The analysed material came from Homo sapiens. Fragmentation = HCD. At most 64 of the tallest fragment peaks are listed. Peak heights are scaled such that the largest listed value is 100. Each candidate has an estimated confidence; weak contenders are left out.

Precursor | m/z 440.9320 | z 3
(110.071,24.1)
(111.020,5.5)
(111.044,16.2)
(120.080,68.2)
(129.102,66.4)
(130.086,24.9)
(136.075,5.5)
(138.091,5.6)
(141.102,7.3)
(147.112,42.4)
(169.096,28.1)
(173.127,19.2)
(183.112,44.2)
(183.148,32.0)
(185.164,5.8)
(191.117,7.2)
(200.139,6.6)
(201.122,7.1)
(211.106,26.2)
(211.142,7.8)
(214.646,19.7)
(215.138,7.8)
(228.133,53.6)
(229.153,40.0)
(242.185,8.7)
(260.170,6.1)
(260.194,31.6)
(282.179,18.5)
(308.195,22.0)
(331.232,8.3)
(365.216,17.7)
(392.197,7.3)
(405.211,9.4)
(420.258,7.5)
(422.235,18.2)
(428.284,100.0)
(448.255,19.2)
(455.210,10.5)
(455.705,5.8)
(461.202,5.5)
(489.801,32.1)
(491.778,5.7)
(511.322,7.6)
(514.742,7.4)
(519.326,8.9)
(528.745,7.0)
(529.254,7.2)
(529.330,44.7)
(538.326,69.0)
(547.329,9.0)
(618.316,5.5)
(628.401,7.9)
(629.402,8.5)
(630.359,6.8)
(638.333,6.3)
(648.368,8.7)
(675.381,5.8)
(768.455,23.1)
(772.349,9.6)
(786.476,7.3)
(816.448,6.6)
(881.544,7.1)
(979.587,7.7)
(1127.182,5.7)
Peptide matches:
#1 INPPIGTVTPALK (confidence 99%)
Modifications: none
Elemental formula: C61H105N15O17
Calculated monoisotopic mass: 1319.7813 Da
Mass error: -5.4 ppm
Intensity explained: 71%
Protein match: Polymerase delta-interacting protein 3 (POLDIP3, Q9BY77)
Position in protein: 132-144
Organism: Homo sapiens
Annotation: 129.10 -> y1-H2O | 130.09 -> y1-NH3 | 141.10 -> int PA-CO | 147.11 -> y1 | 169.10 -> int PA | 173.13 -> int TV-CO | 183.11 -> int TV-H2O | 183.15 -> int PI-CO | 200.14 -> a2 | 201.12 -> int TV | 211.11 -> b2-NH3 | 211.14 -> int PI | 214.65 -> y4^2 | 228.13 -> b2 | 242.19 -> y2-H2O | 260.19 -> y2 | 282.18 -> int PAL | 308.20 -> int PPI | 331.23 -> y3 | 365.22 -> int PPIG | 405.21 -> b4-NH3 | 422.24 -> b4 | 428.28 -> y4 | 489.80 -> y10-H2O^2 | 511.32 -> y5-H2O | 529.33 -> y5 | 538.33 -> y11-H2O^2 | 547.33 -> y11^2 | 628.40 -> y6 | 675.38 -> b7-H2O | 768.46 -> y8-H2O | 786.48 -> y8 | 881.54 -> y9-H2O | 979.59 -> y10-NH3